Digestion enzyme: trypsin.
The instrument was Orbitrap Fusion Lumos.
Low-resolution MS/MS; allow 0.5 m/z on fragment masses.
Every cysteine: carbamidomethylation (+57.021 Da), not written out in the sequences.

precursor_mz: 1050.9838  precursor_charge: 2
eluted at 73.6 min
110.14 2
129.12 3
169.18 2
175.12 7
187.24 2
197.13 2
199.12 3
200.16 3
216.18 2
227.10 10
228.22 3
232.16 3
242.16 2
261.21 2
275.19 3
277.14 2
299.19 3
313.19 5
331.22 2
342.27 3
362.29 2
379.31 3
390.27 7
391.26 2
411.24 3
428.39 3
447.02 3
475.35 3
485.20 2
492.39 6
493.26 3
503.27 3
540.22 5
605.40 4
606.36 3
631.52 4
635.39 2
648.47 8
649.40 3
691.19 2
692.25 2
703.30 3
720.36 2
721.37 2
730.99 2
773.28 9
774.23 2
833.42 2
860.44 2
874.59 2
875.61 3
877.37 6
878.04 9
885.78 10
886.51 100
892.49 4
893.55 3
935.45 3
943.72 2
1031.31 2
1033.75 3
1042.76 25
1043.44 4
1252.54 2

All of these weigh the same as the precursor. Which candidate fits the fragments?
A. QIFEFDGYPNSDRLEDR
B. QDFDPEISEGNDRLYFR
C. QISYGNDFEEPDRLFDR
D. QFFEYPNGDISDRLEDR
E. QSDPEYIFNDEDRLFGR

Candidate E: QSDPEYIFNDEDRLFGR.

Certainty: 0.99
Peak assignments: y1 +R = 175.12 | y2 +G = 232.16 | y3 +F = 379.31 | y4 +L = 492.39 | y5 +R = 648.47 | y7 +ED = 892.49 | y12^2 = 773.28 | y14^2 +PE = 885.78 | b2 +QS = 216.18 | b3 +D = 331.22 | b6 +PEY = 720.36 | b7 +I = 833.42 | y3-NH3 = 362.29 | y4-NH3 = 475.35 | y5-NH3 = 631.52 | y7-H2O = 874.59 | b2-NH3 = 199.12 | b3-H2O = 313.19 | b4-NH3 = 411.24 | b5-NH3 = 540.22 | b6-NH3 = 703.30 | prec-NH3^2 = 1042.76 | y4 M+1 = 493.26 | y5 M+1 = 649.40 | y7 M+1 = 893.55